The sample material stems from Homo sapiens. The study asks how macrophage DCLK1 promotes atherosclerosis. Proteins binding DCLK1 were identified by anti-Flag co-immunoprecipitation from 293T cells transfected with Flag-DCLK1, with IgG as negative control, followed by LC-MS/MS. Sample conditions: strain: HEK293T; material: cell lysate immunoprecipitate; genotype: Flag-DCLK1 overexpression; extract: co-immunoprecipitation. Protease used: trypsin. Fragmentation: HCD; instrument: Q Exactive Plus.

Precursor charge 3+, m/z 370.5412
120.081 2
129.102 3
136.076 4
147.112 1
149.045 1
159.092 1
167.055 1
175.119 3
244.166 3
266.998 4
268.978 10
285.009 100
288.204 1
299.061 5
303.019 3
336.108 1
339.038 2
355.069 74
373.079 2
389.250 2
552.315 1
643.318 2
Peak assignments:
- 175.119: y1 +R
- 288.204: y2 +I
- 389.250: y3 +T
- 552.315: y4 +Y
- 136.076: imm(Y)
- 159.092: imm(W)
Leading candidate: KWDKYTIR, 0.90
Chemical formula: C52H80N14O13
Share of listed intensity explained: 5%
Cleavages seen: 4 of 7
Measured neutral mass: 1108.602 Da